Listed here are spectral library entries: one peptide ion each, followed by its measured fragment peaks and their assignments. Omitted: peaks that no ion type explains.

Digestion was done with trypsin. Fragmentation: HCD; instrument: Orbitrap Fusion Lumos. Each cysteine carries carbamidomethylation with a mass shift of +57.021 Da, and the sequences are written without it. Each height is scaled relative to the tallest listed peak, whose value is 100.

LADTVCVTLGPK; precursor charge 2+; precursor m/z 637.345
157.134   51 "a2"
173.129   6 "int TV-CO"
185.129   40 "b2"
189.088   6 "int DT-CO"
201.124   7 "int TV"
217.083   12 "int DT"
244.167   7 "y2"
270.109   5 "int ADT-H2O"
288.120   6 "int ADT"
300.157   29 "b3"
301.188   21 "y3"
383.194   15 "b4-H2O"
401.205   17 "b4"
414.273   9 "y4"
437.246   6 "y8(2+)"
472.279   6 "a5"
482.263   8 "b5-H2O"
500.274   6 "b5"
515.321   17 "y5"
536.281   7 "y10-H2O(2+)"
614.390   17 "y6"
628.342   6 "precursor-H2O(2+)"
774.420   100 "y7"
873.489   34 "y8"
974.537   22 "y9"
1089.564   41 "y10"
1160.600   10 "y11"
Assignment confidence: 99%

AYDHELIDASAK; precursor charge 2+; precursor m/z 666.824
110.072   51 "immonium H"
129.102   100 "y1-H2O"
130.087   50 "y1-NH3"
136.076   69 "immonium Y"
147.113   91 "y1"
207.113   53 "a2"
218.150   54 "y2"
225.099   21 "int DH-CO"
253.094   30 "int DH"
305.183   29 "y3"
376.220   71 "y4"
459.200   27 "a4"
487.194   25 "b4"
491.247   35 "y5"
492.262   63 "y9(2+)"
549.776   45 "y10(2+)"
604.331   26 "y6"
616.237   53 "b5"
657.822   21 "precursor-H2O(2+)"
717.414   53 "y7"
729.321   41 "b6"
842.403   22 "b7"
846.458   60 "y8"
957.430   28 "b8"
Assignment confidence: 99%

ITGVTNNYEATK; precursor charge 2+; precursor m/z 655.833
129.102   100 "y1-H2O"
130.086   19 "y1-NH3"
136.076   42 "immonium Y"
147.113   37 "y1"
187.144   75 "a2"
197.129   18 "b2-H2O"
215.139   51 "b2"
248.161   33 "y2"
254.150   56 "b3-H2O"
319.199   19 "y3"
448.244   15 "y4"
725.348   16 "y6"
839.393   30 "y7"
940.438   73 "y8"
1096.528   51 "y10"
Assignment confidence: 99%